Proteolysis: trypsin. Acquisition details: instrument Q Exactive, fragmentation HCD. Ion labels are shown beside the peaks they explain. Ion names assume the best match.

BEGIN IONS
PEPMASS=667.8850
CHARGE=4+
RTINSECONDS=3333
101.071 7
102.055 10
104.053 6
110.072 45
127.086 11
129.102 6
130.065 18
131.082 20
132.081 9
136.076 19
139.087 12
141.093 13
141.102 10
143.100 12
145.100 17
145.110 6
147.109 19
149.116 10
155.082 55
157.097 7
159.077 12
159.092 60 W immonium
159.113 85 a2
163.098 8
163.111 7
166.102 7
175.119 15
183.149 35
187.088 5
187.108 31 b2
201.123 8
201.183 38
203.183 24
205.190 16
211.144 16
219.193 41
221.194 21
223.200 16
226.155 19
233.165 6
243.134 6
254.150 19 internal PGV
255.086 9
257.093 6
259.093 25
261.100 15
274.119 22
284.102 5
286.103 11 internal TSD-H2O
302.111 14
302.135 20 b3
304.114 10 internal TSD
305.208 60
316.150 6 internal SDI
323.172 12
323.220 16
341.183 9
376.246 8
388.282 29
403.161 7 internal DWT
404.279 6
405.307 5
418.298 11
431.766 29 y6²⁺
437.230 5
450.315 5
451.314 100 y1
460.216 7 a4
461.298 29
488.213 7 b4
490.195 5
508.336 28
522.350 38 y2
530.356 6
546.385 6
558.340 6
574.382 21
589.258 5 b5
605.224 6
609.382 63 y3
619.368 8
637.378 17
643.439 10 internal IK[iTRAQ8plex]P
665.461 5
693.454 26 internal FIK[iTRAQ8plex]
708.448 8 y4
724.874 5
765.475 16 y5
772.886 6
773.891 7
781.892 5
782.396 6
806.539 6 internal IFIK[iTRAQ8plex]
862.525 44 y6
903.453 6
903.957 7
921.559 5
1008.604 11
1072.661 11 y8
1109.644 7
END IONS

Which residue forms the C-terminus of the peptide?
Lysine, symbol K.

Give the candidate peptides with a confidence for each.
SVDWTSDIFIK[iTRAQ8plex]PLPGVSAK[iTRAQ8plex] [confident, 99%]

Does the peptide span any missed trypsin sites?
None were missed.

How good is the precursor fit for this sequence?
The mass error is +0.4 ppm, as the calculated m/z is 667.8847.

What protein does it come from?
Peridinin-chlorophyll a-binding protein (PCP, A0A2U8YM09), residues 236 to 254.

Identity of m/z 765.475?
The annotation at m/z 765.475 is y5, which stands for the last 5 residues (GVSAK), charge 1+.